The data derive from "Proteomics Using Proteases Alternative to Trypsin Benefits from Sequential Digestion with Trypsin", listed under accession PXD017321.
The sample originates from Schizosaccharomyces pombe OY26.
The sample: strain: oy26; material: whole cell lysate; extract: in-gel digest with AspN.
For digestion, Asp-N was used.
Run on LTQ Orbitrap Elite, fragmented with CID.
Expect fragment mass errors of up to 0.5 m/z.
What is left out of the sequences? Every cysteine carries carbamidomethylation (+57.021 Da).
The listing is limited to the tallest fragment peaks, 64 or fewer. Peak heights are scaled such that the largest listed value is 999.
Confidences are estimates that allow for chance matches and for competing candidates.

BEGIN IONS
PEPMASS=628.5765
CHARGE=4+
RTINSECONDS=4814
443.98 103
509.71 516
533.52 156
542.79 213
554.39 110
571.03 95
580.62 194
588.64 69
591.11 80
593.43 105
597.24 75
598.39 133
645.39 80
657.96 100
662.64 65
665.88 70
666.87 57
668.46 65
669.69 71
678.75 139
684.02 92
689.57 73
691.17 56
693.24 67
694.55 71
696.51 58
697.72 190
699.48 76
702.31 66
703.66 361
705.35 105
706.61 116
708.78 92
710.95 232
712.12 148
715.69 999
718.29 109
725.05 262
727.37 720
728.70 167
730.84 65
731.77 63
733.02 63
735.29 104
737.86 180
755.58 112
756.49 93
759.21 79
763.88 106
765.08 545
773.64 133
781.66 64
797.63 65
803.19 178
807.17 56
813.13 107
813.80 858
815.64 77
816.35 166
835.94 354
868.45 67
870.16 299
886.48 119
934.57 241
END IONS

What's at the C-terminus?
Serine (S).

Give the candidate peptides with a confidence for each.
DRVHYNPTTTEDPVIQKLALNS
Confidence in the match: confident, 99%

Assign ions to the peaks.
ion	m/z
b12^2	715.69
b14^2	813.80
b19^3	727.37
y14^2	765.08
b13^3	509.71
b18^3	703.66
b15^2	870.16
b9^2 or b14^3	542.79
y7	773.64
y8	886.48
b13^2	763.88
b10^2	593.43
y8^2	443.98
b11^2	657.96
y6	645.39
y15^2	815.64
y8-H2O	868.45

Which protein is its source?
Eukaryotic translation initiation factor 3 subunit D (moe1, O94236), residues 235 to 256.

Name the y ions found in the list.
y6, y7, y8, y14 and y15.

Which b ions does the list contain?
b10, b11, b12, b13, b14, b15, b18 and b19.